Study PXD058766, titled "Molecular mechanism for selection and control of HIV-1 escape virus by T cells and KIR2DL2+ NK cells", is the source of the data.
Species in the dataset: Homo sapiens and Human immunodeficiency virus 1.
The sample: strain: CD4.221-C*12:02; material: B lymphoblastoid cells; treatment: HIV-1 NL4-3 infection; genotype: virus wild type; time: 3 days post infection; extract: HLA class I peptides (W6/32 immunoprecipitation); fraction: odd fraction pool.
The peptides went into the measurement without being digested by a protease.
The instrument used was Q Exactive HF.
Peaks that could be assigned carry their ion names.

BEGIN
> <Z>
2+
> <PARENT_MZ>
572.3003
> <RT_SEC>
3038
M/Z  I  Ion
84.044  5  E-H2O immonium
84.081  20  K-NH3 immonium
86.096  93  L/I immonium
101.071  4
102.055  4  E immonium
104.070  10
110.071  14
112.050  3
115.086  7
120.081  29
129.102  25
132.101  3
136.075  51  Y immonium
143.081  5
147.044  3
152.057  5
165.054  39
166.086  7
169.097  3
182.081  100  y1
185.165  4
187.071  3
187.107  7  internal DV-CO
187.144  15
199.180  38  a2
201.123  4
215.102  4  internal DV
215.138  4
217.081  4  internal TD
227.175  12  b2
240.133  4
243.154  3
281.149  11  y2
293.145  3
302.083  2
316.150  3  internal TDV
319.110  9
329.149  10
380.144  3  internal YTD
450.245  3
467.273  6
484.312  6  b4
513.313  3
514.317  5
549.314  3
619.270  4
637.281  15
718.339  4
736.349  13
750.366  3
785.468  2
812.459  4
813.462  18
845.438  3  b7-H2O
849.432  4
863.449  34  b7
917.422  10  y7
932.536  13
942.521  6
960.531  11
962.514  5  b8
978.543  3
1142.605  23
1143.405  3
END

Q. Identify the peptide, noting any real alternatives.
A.
1) IIKEYTDVY: 99%